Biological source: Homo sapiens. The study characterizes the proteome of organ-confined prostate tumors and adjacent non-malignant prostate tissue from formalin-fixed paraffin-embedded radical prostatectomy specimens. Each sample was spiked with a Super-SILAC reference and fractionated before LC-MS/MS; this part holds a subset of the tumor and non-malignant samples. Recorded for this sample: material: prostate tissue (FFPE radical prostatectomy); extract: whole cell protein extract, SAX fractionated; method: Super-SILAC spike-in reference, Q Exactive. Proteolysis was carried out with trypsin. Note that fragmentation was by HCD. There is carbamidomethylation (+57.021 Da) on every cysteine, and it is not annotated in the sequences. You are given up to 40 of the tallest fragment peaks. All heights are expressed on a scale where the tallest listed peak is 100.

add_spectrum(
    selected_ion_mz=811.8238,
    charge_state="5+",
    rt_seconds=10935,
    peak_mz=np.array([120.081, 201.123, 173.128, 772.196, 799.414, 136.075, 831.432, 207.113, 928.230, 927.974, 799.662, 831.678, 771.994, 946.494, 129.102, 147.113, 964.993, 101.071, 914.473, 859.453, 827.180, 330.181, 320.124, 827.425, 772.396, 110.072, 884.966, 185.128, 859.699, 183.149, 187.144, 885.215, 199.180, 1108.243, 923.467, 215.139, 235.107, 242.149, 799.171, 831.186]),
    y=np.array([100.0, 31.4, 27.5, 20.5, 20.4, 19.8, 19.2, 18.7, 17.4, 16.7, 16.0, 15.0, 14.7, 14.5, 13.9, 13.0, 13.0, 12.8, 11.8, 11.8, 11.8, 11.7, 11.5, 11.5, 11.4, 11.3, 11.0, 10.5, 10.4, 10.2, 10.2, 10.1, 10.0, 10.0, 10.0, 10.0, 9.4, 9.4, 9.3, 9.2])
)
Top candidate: LSFGDTLQVQNIHGAFNALGGADRLTSNPLASHDYILK via the M+1 peak [doubtful] or LSFGDTLQVQN(deam)IHGAFNALGGADRLTSNPLASHDYILK [doubtful] or LSFGDTLQVQNIHGAFN(deam)ALGGADRLTSNPLASHDYILK [doubtful] or LSFGDTLQ(deam)VQNIHGAFNALGGADRLTSNPLASHDYILK [doubtful]
Observed mass: 4054.083 Da (M+1 peak)
Matched peaks, assuming the first:
ion	m/z
imm Q	101.071
imm H	110.072
imm F	120.081
y_1-H2O	129.102
imm Y	136.075
y_1	147.113
a_2	173.128
y_3++	187.144
b_2	201.123
internal-ALG	242.149
internal-FGD	320.124
b_3-H2O	330.181
y_8	946.494